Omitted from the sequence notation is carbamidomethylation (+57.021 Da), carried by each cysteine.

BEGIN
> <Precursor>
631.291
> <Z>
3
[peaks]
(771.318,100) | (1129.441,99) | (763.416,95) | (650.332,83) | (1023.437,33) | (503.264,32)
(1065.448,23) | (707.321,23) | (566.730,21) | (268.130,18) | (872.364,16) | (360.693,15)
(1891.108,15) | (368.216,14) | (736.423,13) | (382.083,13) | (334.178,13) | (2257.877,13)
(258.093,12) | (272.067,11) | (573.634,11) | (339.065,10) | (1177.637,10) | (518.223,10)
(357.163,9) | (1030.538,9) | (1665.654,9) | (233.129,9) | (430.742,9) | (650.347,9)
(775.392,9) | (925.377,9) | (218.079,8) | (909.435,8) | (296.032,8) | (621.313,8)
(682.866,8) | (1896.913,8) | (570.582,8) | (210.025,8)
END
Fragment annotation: 771.32: y_6 | 1129.44: y_9 | 763.42: b_7 | 650.33: b_6 | 503.26: b_5 | 1065.45: y_9-CH4SO | 707.32: y_6-CH4SO | 872.36: y_7 | 258.09: PC internal | 430.74: b_8++
Peptide matches:
- GGKPYFIPCTPYGCM(ox)K	good
PTMs: oxidation on M15 | Elemental formula: C85H126N20O23S3 | Monoisotopic mass: 1890.8467 Da | Matched intensity: 59% | Cleavages seen: 6 of 15 | Source protein: C-1-tetrahydrofolate synthase, mitochondrial (MIS1, P09440) | Location: 168-183 | Organism: Saccharomyces cerevisiae | Observed mass: 1890.851 Da | Residues whose order the peaks leave open: G1-Y5, P11-K16

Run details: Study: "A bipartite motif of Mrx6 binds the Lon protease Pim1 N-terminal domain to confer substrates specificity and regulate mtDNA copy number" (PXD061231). Organism(s): Saccharomyces cerevisiae. Sample conditions: material: mitochondria. Digestion enzyme: trypsin. Note that the instrument was impact II. Peaks come from MaxQuant's processed lists, in which most multiply charged fragments are given as 1+.